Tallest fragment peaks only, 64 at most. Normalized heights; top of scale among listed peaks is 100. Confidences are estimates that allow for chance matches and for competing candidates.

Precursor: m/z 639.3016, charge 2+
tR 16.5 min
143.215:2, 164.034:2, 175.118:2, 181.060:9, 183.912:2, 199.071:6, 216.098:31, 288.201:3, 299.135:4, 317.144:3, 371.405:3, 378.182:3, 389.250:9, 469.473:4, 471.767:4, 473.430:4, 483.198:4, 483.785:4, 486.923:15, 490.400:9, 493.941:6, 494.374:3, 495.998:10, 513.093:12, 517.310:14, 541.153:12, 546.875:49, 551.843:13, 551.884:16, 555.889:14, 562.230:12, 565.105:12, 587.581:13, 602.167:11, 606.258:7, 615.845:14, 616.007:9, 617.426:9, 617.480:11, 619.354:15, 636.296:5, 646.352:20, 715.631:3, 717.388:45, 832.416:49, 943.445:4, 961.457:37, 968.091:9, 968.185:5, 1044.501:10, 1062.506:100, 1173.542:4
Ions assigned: y_1 = 175.118 | y_2 = 288.201 | y_3 = 389.250 | y_4 = 517.310 | y_5 = 646.352 | y_6 = 717.388 | y_7 = 832.416 | y_8 = 961.457 | y_9 = 1062.506 | b_2 = 216.098 | b_3 = 317.144 | y_8-H2O = 943.445 | y_9-H2O = 1044.501 | y_10-NH3 = 1173.542 | b_2-NH3 = 199.071 | b_3-H2O = 299.135
Best candidate: SQTEDAEQTLR [firm, 99%]
Elemental formula: C50H84N16O23; Theoretical neutral mass: 1276.5895 Da; Species: Spironucleus salmonicida

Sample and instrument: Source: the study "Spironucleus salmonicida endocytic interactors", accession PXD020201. Taxon: Spironucleus salmonicida. The sample: extract: native anti-HA co-immunoprecipitation eluate. Peptides were produced with trypsin as the protease. Data were collected on Orbitrap Fusion Lumos.